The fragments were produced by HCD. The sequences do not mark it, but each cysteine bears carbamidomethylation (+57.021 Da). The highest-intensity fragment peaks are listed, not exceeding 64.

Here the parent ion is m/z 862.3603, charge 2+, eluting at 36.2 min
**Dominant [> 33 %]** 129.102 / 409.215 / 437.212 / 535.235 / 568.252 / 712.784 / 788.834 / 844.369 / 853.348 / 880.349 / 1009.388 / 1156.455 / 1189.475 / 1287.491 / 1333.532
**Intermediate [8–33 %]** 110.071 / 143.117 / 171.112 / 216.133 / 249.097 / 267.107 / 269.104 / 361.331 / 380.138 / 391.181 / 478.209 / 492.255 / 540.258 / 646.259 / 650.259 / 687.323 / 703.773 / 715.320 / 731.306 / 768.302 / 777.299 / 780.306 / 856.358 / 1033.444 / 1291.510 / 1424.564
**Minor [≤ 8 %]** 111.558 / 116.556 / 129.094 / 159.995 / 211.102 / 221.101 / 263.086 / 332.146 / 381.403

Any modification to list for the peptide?
Negative.

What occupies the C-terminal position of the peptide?
Glutamate, i.e. E.

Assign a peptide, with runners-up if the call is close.
  AVEHMFETEDGSKDE 0.99

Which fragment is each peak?
263.086 -> y2, 391.181 -> y3, 478.209 -> y4, 535.235 -> y5, 650.259 -> y6, 880.349 -> y8, 1009.388 -> y9, 1156.455 -> y10, 1287.491 -> y11, 1424.564 -> y12, 712.784 -> y12(2+), 777.299 -> y13(2+), 171.112 -> b2, 437.212 -> b4, 568.252 -> b5, 715.320 -> b6, 844.369 -> b7, 1189.475 -> b10, 1333.532 -> b12, 731.306 -> b13(2+), 788.834 -> b14(2+), 703.773 -> y12-18(2+), 768.302 -> y13-18(2+), 780.306 -> b14-17(2+), 143.117 -> a2, 409.215 -> a4, 540.258 -> a5, 687.323 -> a6, 853.348 -> precursor-18(2+), 216.133 -> int. SK, 249.097 -> int. EH-18, 267.107 -> int. EH, 269.104 -> int. HM, 110.071 -> H immonium